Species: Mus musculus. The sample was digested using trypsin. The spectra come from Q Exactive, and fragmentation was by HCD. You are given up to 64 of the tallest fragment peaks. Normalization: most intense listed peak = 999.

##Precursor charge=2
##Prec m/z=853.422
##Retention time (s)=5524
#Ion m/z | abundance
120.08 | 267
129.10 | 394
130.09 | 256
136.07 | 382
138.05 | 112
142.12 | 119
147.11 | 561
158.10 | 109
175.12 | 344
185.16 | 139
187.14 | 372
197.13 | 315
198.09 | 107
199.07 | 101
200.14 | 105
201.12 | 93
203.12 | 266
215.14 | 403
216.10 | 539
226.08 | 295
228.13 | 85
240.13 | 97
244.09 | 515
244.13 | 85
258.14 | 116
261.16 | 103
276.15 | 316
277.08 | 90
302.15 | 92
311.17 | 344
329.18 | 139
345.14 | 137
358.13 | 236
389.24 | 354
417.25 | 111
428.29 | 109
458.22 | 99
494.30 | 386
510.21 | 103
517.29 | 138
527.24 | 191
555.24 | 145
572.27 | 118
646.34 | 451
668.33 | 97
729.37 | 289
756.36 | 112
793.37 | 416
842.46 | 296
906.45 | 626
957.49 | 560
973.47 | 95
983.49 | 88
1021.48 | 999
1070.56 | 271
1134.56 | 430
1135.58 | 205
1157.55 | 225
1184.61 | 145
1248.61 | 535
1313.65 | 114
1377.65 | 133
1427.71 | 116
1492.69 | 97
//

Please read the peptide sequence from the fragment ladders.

The precursor ion at m/z 853.422 carries charge 2+, so its neutral mass is 1704.829 Da.

y ions, from the C-terminus, starting at water plus a proton (19.018):
y1 147.11: +128.09 = K
y2 276.15: +129.04 = E
y3 389.24: +113.09 = L/I
y4 517.29: +128.05 = Q
y5 646.34: +129.05 = E
y6 793.37: +147.03 = M(+15.99)
y7 906.45: +113.08 = L/I
y8 1021.48: +115.03 = D
y9 1134.56: +113.08 = L/I
y10 1248.61: +114.05 = N
y11 1377.65: +129.04 = E
From: last y ion; to: whole peptide (MH+); difference: 328.19 = a gap, not read here

Starting from a proton (1.007), the b series reads from the N-terminus:
b2 215.14: +214.13 = possibly L/I + T (order not shown)
b3 329.18: +114.04 = N
b4 458.22: +129.04 = E
b5 572.27: +114.05 = N

Reading, N- to C-terminus: [214.13 Da]NENLDLM[Oxidation]EQLEK (unresolved stretches are given as masses). L stands for leucine or isoleucine, which have the same mass.

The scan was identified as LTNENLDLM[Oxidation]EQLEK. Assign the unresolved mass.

214.13 = LT (calculated 214.132)
Whole peptide: calculated 1704.824 Da, measured 1704.829.

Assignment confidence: firm, 99%
Assignments: 147.11 is y1; 276.15 is y2; 389.24 is y3; 517.29 is y4; 646.34 is y5; 793.37 is y6; 906.45 is y7; 1021.48 is y8; 1134.56 is y9; 1248.61 is y10; 1377.65 is y11; 215.14 is b2; 329.18 is b3; 458.22 is b4; 572.27 is b5; 129.10 is y1-H2O; 130.09 is y1-NH3; 258.14 is y2-H2O; 729.37 is y6-CH4SO; 842.46 is y7-CH4SO; 957.49 is y8-CH4SO; 1070.56 is y9-CH4SO; 1184.61 is y10-CH4SO; 1313.65 is y11-CH4SO; 197.13 is b2-H2O; 311.17 is b3-H2O; 555.24 is b5-NH3; 187.14 is a2; 198.09 is internal TN-H2O; 200.14 is internal NL-CO; 216.10 is internal TN; 226.08 is internal NE-H2O; 228.13 is internal NL; 244.09 is internal NE; 277.08 is internal M[Oxidation]E; 345.14 is internal TNE; 358.13 is internal NEN